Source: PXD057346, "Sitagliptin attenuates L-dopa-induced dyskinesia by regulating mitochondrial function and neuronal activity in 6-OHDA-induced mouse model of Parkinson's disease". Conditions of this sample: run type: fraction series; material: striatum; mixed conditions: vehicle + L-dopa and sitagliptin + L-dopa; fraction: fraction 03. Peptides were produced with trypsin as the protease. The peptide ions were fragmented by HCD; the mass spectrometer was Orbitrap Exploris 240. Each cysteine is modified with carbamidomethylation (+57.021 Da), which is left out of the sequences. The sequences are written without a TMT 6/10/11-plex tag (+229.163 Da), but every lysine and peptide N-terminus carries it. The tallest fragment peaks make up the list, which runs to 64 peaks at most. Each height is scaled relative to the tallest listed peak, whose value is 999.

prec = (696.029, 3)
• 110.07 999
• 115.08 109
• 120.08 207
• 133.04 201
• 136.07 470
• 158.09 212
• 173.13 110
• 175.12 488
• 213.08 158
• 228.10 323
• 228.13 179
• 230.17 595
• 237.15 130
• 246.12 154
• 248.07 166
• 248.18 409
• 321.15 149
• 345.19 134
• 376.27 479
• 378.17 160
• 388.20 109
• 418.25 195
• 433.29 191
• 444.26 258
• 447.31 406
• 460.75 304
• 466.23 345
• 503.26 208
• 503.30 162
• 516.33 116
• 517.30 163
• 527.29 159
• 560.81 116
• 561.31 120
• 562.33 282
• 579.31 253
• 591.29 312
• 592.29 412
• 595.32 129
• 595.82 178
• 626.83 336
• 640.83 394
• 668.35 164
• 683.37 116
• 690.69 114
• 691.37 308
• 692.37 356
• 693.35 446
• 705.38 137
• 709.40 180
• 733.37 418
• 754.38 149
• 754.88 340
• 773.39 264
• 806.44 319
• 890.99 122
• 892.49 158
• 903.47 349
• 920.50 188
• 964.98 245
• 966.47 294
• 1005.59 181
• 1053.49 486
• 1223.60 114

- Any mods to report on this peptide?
  No modification to report.

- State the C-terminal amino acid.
  It is arginine (R).

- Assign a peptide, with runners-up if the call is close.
  SRYNLGISCINLGAYR
Chance of being right: 99%
Close rivals: none found

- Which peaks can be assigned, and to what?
  133.04 (immonium C(cam)), 136.07 (immonium Y), 158.09 (y1-NH3), 175.12 (y1), 230.17 (intact tag), 237.15 (b2++), 321.15 (y2-NH3), 460.75 (b6++), 466.23 (y4), 517.30 (b7++), 560.81 (b8++), 561.31 (b8++ M+1), 579.31 (y5), 640.83 (b9++), 693.35 (y6), 733.37 (b4-NH3), 754.38 (b11++), 806.44 (y7), 903.47 (b6-NH3), 920.50 (b6), 966.47 (y8), 1053.49 (y9), 1223.60 (y11)